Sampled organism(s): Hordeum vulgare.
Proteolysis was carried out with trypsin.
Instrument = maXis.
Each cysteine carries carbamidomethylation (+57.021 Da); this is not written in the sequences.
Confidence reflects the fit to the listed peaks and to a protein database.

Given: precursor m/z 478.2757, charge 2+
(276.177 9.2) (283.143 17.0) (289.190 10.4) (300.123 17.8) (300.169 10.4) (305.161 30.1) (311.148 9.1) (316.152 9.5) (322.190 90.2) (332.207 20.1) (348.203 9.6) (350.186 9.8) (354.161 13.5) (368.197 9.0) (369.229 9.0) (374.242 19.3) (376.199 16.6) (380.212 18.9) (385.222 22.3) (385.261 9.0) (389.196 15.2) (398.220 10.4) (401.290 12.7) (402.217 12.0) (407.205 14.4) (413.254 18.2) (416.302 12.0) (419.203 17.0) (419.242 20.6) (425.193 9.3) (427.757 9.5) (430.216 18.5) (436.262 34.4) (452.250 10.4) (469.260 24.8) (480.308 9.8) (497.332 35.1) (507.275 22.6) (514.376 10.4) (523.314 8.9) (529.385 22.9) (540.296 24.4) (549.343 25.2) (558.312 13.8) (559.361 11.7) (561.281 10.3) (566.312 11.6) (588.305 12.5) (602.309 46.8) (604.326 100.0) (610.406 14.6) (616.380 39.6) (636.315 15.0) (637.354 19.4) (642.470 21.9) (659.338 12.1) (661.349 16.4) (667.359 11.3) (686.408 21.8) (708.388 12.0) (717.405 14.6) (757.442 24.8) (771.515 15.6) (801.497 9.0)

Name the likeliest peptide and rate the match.
TPAHLFAAK
Probability: 99%

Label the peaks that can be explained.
{"y3": 289.19, "y4": 436.26, "y5": 549.34, "y6": 686.41, "y7": 757.44, "y8++": 427.76, "b4": 407.21, "b6": 667.36, "y8-NH3++": 419.24, "b4-H2O": 389.20, "p-H2O++": 469.26}

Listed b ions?
b4 and b6.

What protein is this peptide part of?
Annexin (LOC123406270, A0A8I6YV22), residues 114 to 122.